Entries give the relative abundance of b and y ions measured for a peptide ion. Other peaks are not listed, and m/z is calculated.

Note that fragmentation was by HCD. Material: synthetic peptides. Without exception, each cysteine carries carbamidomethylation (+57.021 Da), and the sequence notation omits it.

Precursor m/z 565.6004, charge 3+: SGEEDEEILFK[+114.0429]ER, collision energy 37
145.061 0.13 "b2"
175.119 0.15 "y1"
274.103 0.10 "b3"
304.162 0.14 "y2"
347.188 0.04 "y4++"
403.146 0.07 "b4"
403.730 0.03 "y5++"
518.173 0.06 "b5"
546.299 0.38 "y3"
647.216 0.06 "b6"
693.368 1.00 "y4"
776.258 0.11 "b7"
806.452 0.72 "y5"
889.342 0.03 "b8"
919.536 0.18 "y6"
1048.579 0.06 "y7"
1177.621 0.03 "y8"
1292.648 0.02 "y9"

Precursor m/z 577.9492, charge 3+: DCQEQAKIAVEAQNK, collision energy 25
261.156 0.05 "y2"
276.065 0.42 "b2"
344.685 0.11 "y6++"
404.123 0.11 "b3"
430.682 0.11 "b7++"
460.251 0.26 "y4"
487.224 0.16 "b8++"
500.793 0.11 "y9++"
522.743 0.26 "b9++"
533.166 0.05 "b4"
536.311 0.11 "y10++"
589.294 0.63 "y5"
600.341 0.16 "y11++"
661.225 0.05 "b5"
664.862 0.53 "y12++"
688.362 0.63 "y6"
728.891 1.00 "y13++"
732.262 0.26 "b6"
759.400 0.42 "y7"
860.357 0.21 "b7"
872.484 0.16 "y8"
973.441 0.11 "b8"
1044.478 0.11 "b9"

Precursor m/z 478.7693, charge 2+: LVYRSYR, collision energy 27
175.119 1.00 "y1"
213.160 0.85 "b2"
291.161 0.08 "y4++"
338.182 0.08 "y2"
372.693 0.21 "y5++"
422.227 0.23 "y6++"
425.214 0.33 "y3"
532.324 0.15 "b4"
619.356 0.13 "b5"
744.379 0.21 "y5"
782.420 0.79 "b6"

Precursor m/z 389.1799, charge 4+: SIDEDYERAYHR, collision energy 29
175.119 0.20 "y1"
201.123 0.06 "b2"
312.178 0.07 "y2"
316.150 0.02 "b3"
351.693 0.12 "y5++"
416.215 0.14 "y6++"
475.241 0.02 "y3"
497.746 0.51 "y7++"
546.278 0.10 "y4"
555.260 1.00 "y8++"
619.781 0.20 "y9++"
677.295 0.14 "y10++"

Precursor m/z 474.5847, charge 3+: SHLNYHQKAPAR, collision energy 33
172.108 0.02 "y3++"
175.119 0.19 "y1"
225.098 0.99 "b2"
246.156 0.02 "y2"
271.674 0.03 "y5++"
335.703 0.04 "y6++"
338.182 0.19 "b3"
343.209 0.38 "y3"
376.677 0.09 "b6++"
404.233 0.28 "y7++"
414.246 0.63 "y4"
440.707 0.09 "b7++"
452.225 0.12 "b4"
485.764 0.17 "y8++"
504.754 0.06 "b8++"
540.273 0.04 "b9++"
542.341 0.67 "y5"
542.786 0.35 "y9++"
599.328 1.00 "y10++"
615.289 0.18 "b5"
667.857 0.03 "y11++"
670.399 0.49 "y6"
752.347 0.14 "b6"
807.458 0.13 "y7"
880.406 0.03 "b7"
970.522 0.04 "y8"